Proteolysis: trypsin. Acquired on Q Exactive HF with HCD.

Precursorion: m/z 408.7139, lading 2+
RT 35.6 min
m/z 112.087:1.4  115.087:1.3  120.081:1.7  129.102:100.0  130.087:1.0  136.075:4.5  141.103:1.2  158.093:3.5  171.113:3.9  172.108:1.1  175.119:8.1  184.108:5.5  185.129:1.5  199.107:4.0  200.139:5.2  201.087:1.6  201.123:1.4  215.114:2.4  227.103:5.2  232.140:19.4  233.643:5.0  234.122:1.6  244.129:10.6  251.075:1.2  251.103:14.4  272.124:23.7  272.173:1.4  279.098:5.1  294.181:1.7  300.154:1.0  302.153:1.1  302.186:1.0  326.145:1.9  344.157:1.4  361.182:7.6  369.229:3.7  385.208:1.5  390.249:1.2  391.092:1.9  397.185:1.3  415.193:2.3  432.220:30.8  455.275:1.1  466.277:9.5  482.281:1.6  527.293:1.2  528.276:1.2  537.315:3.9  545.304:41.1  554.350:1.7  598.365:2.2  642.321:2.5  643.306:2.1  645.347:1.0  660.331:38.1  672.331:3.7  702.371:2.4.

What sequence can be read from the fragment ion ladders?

The neutral mass is 815.413 Da for the 2+ precursor at m/z 408.7139.

The y ladder begins at 19.018 (water plus a proton) and is read from the C-terminus:
y1 175.119: +156.101 = R
y2 232.140: +57.021 = G
y3 361.182: +129.042 = E
y4 432.220: +71.038 = A
y5 545.304: +113.084 = L/I
y6 660.331: +115.027 = D
What remains between the final y ion and the whole peptide (MH+)? 156.09 = V with the terminal +57.02

b series, N-terminal end first, starting from the mass of a proton (1.007):
b2 272.124: +271.117 = maybe D + R; order not shown
b3 385.208: +113.084 = L/I

The assignment is (cam)-VDIAEGR, and calculation gives its mass as 815.414 Da. The mass differences alone cannot distinguish L from I.

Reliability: 0.85
Labelled peaks: y1 +R at 175.119; y2 +G at 232.140; y3 +E at 361.182; y4 +A at 432.220; y5 +I at 545.304; y6 +D at 660.331; b2 +(cam)-VD at 272.124; b3 +I at 385.208; y1-NH3 at 158.093; y2-NH3 at 215.114; y3-NH3 at 344.157; y4-NH3 at 415.193; y5-H2O at 527.293; y5-NH3 at 528.276; y6-NH3 at 643.306; a1 at 129.102; a2 at 244.129; int IA at 185.129; int AE at 201.087; int DIA at 300.154; R-NH3 immonium at 112.087